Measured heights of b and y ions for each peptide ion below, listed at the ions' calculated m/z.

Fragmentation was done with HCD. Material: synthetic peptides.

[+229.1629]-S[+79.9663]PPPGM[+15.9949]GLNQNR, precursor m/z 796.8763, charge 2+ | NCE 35
picco 175.119: 0.050 = y1+, picco 289.162: 0.010 = y2+
picco 397.169: 1.000 = b1+, picco 417.220: 0.010 = y3+
picco 501.743: 0.010 = y9++, picco 531.263: 0.020 = y4+
picco 550.269: 0.050 = y10++, picco 598.796: 0.100 = y11++
picco 644.347: 0.010 = y5+, picco 701.369: 0.040 = y6+
picco 1002.479: 0.030 = y9+, picco 1099.531: 0.060 = y10+
picco 1196.584: 0.210 = y11+

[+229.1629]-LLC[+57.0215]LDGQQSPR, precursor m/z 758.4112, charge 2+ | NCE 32
picco 175.119: 0.120 = y1+, picco 272.172: 0.120 = y2+
picco 343.254: 0.450 = b1+, picco 359.204: 0.060 = y3+
picco 456.338: 0.250 = b2+, picco 487.262: 0.040 = y4+
picco 615.321: 0.010 = y5+, picco 616.369: 0.200 = b3+
picco 672.342: 1.000 = y6+, picco 729.453: 0.120 = b4+
picco 787.369: 0.110 = y7+, picco 844.480: 0.670 = b5+
picco 900.453: 0.110 = y8+, picco 901.501: 0.090 = b6+
picco 1029.560: 0.150 = b7+, picco 1060.484: 0.300 = y9+
picco 1157.619: 0.130 = b8+, picco 1173.568: 0.410 = y10+
picco 1244.651: 0.140 = b9+

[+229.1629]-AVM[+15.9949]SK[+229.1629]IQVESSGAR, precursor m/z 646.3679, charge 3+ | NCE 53
picco 175.119: 0.800 = y1+, picco 246.156: 0.070 = y2+
picco 301.207: 1.000 = b1+, picco 303.178: 0.150 = y3+
picco 390.210: 0.140 = y4+, picco 400.276: 0.420 = b2+
picco 477.242: 0.340 = y5+, picco 496.304: 0.040 = b5++
picco 547.311: 0.020 = b3+, picco 606.284: 0.090 = y6+
picco 652.380: 0.060 = y10++, picco 705.353: 0.080 = y7+
picco 833.411: 0.050 = y8+, picco 946.495: 0.060 = y9+

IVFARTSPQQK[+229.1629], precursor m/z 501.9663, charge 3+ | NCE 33
picco 213.160: 0.070 = b2+, picco 365.226: 0.020 = y4++
picco 376.276: 0.080 = y1+, picco 504.334: 0.070 = y2+
picco 537.317: 0.020 = y7++, picco 572.835: 0.070 = y8++
picco 632.393: 0.010 = y3+, picco 646.370: 1.000 = y9++
picco 695.904: 0.180 = y10++, picco 729.446: 0.020 = y4+
picco 775.446: 0.020 = b7+

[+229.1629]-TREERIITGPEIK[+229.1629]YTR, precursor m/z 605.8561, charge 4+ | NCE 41
picco 175.119: 1.000 = y1+, picco 244.163: 0.060 = b2++
picco 276.167: 0.090 = y2+, picco 301.173: 0.050 = b5+++
picco 308.684: 0.040 = b3++, picco 331.218: 0.070 = b1+
picco 373.206: 0.080 = b4++, picco 398.748: 0.040 = y4++
picco 429.252: 0.050 = b9+++, picco 439.230: 0.110 = y3+
picco 451.256: 0.180 = b5++, picco 455.290: 0.200 = y5++
picco 487.319: 0.100 = b2+, picco 504.617: 0.090 = b11+++
picco 507.798: 0.040 = b6++, picco 559.340: 0.090 = y12+++
picco 568.337: 0.120 = y7++, picco 596.848: 0.210 = y8++
picco 602.354: 0.280 = y13+++, picco 616.362: 0.080 = b3+
picco 643.375: 0.090 = b9++, picco 647.372: 0.350 = y9++
picco 661.398: 0.080 = b13+++, picco 703.914: 0.130 = y10++
picco 745.404: 0.100 = b4+, picco 749.435: 0.340 = b15+++
picco 756.423: 0.310 = b11++, picco 760.456: 0.130 = y11++
picco 796.488: 0.040 = y4+, picco 812.965: 0.070 = b12++
picco 1293.736: 0.040 = y9+

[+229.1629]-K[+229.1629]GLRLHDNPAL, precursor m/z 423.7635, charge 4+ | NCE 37
picco 132.102: 0.080 = y1+, picco 294.218: 0.010 = b1++
picco 305.216: 0.010 = b4+++, picco 379.270: 0.040 = b3++
picco 388.597: 0.070 = b6+++, picco 426.940: 0.850 = b7+++
picco 457.321: 0.020 = b4++, picco 464.954: 1.000 = b8+++
picco 497.305: 0.040 = b9+++, picco 513.863: 0.010 = b5++
picco 582.393: 0.010 = b6++, picco 639.906: 0.060 = b7++
picco 696.927: 0.060 = b8++

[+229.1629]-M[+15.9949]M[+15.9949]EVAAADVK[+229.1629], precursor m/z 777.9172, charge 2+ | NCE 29
picco 376.276: 0.214 = y1+, picco 377.206: 0.119 = b1+
picco 475.344: 1.000 = y2+, picco 524.241: 0.012 = b2+
picco 590.371: 0.095 = y3+, picco 653.284: 0.060 = b3+
picco 661.408: 0.119 = y4+, picco 752.352: 0.107 = b4+
picco 803.482: 0.179 = y6+, picco 823.389: 0.060 = b5+
picco 894.426: 0.036 = b6+, picco 902.551: 0.131 = y7+
picco 965.463: 0.036 = b7+, picco 1031.593: 0.036 = y8+
picco 1080.490: 0.345 = b8+, picco 1178.629: 0.048 = y9+
picco 1179.559: 0.060 = b9+

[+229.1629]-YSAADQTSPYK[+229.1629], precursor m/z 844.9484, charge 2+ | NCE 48
picco 376.276: 0.810 = y1+, picco 393.234: 1.000 = b1+
picco 480.266: 0.930 = b2+, picco 539.339: 0.180 = y2+
picco 551.303: 0.510 = b3+, picco 622.340: 0.260 = b4+
picco 636.392: 0.390 = y3+, picco 723.424: 0.110 = y4+
picco 737.367: 0.700 = b5+, picco 824.472: 0.020 = y5+
picco 865.425: 0.120 = b6+, picco 952.530: 0.010 = y6+
picco 966.473: 0.020 = b7+

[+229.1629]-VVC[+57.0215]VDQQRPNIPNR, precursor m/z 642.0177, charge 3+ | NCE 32
picco 175.119: 0.231 = y1+, picco 329.239: 0.154 = b1+
picco 386.215: 0.154 = y3+, picco 428.307: 0.077 = b2+
picco 561.810: 1.000 = y9++, picco 588.338: 0.077 = b3+
picco 607.829: 0.154 = b8++, picco 710.394: 0.231 = y6+
picco 713.377: 0.077 = b10++, picco 769.919: 0.154 = b11++
picco 798.407: 0.154 = y13++, picco 802.433: 0.308 = b5+
picco 875.467: 0.154 = b13++